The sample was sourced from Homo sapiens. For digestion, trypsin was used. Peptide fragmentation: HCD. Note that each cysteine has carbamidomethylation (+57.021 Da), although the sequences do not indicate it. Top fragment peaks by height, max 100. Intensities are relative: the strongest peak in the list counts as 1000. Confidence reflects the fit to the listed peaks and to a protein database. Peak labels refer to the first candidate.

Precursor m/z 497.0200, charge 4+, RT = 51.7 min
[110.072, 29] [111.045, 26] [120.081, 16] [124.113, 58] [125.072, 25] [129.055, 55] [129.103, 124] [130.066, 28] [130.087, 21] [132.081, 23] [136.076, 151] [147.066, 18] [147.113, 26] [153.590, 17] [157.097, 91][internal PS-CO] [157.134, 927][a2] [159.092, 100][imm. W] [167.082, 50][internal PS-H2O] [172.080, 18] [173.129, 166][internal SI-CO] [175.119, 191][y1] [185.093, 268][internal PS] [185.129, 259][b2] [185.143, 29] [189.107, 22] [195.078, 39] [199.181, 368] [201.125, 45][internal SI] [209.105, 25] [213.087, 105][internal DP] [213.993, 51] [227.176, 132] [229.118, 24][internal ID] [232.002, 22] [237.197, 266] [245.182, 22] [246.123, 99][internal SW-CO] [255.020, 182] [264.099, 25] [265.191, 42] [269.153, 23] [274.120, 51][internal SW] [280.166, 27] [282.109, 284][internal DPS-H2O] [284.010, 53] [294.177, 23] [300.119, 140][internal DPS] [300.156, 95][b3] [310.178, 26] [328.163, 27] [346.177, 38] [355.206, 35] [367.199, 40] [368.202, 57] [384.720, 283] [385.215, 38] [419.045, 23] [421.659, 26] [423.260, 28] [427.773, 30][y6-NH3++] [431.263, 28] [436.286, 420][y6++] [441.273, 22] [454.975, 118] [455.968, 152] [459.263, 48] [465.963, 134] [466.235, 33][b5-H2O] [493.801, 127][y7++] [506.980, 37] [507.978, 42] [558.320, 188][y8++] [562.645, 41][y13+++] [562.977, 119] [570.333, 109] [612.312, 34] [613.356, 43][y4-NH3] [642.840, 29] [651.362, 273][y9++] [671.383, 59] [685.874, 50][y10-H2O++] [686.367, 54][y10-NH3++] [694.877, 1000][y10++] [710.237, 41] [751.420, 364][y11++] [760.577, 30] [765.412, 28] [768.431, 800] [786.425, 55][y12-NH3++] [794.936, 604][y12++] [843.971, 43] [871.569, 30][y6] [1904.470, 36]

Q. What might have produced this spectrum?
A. AIDPSISWEDIKWLRR (confidence 0.90)

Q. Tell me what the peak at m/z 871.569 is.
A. m/z 871.569 is assigned as y6, that is, the last 6 residues (IKWLRR), charge 1+.